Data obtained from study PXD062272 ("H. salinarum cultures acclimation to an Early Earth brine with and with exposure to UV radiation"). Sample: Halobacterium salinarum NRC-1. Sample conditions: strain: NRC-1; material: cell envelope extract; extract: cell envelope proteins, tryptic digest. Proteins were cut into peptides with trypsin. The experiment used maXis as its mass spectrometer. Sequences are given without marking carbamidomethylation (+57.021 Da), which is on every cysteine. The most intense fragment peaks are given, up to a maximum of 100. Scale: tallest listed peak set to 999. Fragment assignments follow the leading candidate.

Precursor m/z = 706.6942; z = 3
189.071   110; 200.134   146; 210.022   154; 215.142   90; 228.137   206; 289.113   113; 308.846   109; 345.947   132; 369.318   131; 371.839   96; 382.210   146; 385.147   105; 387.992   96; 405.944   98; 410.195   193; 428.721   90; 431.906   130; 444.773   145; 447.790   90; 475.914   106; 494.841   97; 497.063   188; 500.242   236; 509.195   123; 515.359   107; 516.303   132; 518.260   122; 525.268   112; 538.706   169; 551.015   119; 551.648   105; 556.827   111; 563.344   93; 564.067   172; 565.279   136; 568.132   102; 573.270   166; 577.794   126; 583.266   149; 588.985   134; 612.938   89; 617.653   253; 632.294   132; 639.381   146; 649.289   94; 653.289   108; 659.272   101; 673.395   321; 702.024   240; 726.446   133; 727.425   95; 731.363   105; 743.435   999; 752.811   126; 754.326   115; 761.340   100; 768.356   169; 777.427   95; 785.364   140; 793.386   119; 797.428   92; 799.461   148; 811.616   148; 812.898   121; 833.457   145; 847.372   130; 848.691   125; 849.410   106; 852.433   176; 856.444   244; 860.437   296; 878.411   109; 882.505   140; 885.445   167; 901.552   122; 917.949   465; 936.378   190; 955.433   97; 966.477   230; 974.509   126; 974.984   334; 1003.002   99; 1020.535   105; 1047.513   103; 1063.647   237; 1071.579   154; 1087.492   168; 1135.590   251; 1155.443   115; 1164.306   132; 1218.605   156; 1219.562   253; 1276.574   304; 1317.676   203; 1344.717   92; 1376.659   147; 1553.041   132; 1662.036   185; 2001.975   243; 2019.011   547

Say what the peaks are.
| m/z | ion |
|---|---|
| 743.435 | y6+ |
| 1071.579 | y10+ |
| 860.437 | y15++ |
| 917.949 | y16++ |
| 974.509 | y17++ |
| 2019.011 | y18+ |
| 785.364 | b7+ |
| 1047.513 | b9+ |
| 1219.562 | b11+ |
| 1276.574 | b12+ |
| 882.505 | y8-NH3+ |
| 2001.975 | y18-NH3+ |
| 768.356 | b7-NH3+ |
| 1087.492 | b10-NH3+ |
| 793.386 | b15-NH3++ |
| 500.242 | internal-LDDR |

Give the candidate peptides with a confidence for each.
VALDDRDVYGDGVNLVELR
Estimated confidence: confident, 99%

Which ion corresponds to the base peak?
m/z: 743.435 | Ion: y6+ | Description: the last 6 residues (NLVELR), charge 1+

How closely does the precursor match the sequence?
m/z (calc) = 706.6990; error = -6.9 ppm.

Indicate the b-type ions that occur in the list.
b7, b9, b11 and b12.